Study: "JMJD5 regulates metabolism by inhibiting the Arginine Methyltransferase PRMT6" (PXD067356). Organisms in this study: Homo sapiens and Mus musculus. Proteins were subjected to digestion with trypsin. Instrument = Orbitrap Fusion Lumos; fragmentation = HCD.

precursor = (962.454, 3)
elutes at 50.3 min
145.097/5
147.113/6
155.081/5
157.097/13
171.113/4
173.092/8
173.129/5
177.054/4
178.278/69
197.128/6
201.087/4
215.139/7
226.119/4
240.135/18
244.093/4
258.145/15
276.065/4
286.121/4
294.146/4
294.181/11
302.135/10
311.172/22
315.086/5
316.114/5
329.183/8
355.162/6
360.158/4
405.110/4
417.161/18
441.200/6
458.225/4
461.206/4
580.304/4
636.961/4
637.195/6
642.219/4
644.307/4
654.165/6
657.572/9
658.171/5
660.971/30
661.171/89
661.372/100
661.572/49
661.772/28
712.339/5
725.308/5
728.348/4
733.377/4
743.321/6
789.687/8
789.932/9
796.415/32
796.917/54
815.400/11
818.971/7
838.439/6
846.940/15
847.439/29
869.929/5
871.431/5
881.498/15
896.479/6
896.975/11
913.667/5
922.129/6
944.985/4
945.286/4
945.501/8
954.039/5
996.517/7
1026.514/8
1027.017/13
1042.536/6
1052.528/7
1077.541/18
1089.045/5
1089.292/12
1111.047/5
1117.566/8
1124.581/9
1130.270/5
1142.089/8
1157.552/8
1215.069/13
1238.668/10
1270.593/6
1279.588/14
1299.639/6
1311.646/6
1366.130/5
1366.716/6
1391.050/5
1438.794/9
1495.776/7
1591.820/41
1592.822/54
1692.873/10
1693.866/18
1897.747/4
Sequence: (+43.01)-ITAEDC(+57.02)TMEVTPGAEIQDGRFNLFK (0.85); something else (0.15)
PTMs: carbamylation on the N-terminus and carbamidomethylation on C6; Chemical formula: C123H193N33O43S2; Theoretical neutral mass: 2884.3371 Da; Precursor neutral mass: 2884.340 Da; Order taken from the database: D5-T7, M8-E9, P12-A14, E15-I16, G19-L23
Labelled peaks:
y1	147.113
b1	157.097
internal-PGA	226.119
b2-H2O	240.135
b2	258.145
y2	294.181
internal-TAE	302.135
b3-H2O	311.172
internal-AED	316.114
b3	329.183
internal-PGAE	355.162
internal-MEV	360.158
internal-EDC(+57.02)	405.110
internal-TAED	417.161
b4	458.225
internal-TMEV	461.206
y14(2+)	796.415
y14(2+) 13C	796.917
y15(2+)	846.940
y15(2+) 13C	847.439
y7	881.498
y16(2+)	896.479
y16(2+) 13C	896.975
y8	996.517
y18(2+)	1026.514
y18(2+) 13C	1027.017
y9	1124.581
y11	1366.716
y14	1591.820
y14 13C	1592.822
y15	1692.873
y15 13C	1693.866